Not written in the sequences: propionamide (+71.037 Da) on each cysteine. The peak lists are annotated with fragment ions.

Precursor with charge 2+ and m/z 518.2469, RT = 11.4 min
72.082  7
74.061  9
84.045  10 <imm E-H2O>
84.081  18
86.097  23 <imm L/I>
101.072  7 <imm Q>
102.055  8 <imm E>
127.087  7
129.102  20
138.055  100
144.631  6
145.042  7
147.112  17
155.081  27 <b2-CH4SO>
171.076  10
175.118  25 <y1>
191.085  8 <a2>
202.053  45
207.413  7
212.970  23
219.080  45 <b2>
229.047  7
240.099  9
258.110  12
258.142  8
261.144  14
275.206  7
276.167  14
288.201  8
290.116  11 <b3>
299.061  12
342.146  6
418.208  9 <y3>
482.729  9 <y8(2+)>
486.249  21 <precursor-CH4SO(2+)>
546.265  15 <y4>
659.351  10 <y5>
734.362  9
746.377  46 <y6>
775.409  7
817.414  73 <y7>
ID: AM[+15.9949]ASLQNER
Confidence in the match: firm, 99%
Mods: oxidation on M2 | Molecular formula: C40H70N14O16S | Calculated mass: 1034.4815 Da | Precursor mass error: -2.2 ppm | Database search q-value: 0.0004 | Source protein: Golgin B1 (GOLGB1, A0AAA9SMB5) | Location: 2847-2855 | Order not fixed by the main ion series: N7-E8

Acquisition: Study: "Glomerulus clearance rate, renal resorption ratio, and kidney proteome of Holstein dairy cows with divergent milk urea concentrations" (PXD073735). Sample species: Bos taurus. Sample details: strain: German Holstein; material: kidney cortex and medulla; medium: total mixed ration, 15% crude protein. Proteolytic enzyme: trypsin. MS used: Q Exactive HF.